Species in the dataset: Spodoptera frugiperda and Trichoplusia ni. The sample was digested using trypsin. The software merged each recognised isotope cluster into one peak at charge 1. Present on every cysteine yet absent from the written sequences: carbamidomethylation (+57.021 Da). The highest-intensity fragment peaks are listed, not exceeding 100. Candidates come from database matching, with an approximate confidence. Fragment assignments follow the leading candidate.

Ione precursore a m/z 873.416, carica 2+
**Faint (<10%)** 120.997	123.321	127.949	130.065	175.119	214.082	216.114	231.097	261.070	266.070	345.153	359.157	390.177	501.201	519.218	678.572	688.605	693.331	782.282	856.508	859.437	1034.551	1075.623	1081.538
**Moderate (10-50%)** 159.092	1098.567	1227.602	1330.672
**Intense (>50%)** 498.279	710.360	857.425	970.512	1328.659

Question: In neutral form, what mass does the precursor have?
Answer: Computed: 1744.817 Da. Method: (m/z − 1.00728) × 2.

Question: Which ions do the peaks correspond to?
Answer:
175.119	y1
498.279	y4
710.360	y6
857.425	y7
970.512	y8
1098.567	y9
1227.602	y10
1328.659	y11
519.218	b5
693.331	y6-NH3
1081.538	y9-NH3
214.082	b3-H2O
231.097	TE internal
345.153	GWT internal
359.157	TEQ internal
159.092	imm. W

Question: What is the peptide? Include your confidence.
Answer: SSGWTEQIFPDSHVR - 0.99

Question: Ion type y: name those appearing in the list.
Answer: y1, y4, y6, y7, y8, y9, y10 and y11.

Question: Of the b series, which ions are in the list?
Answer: b5.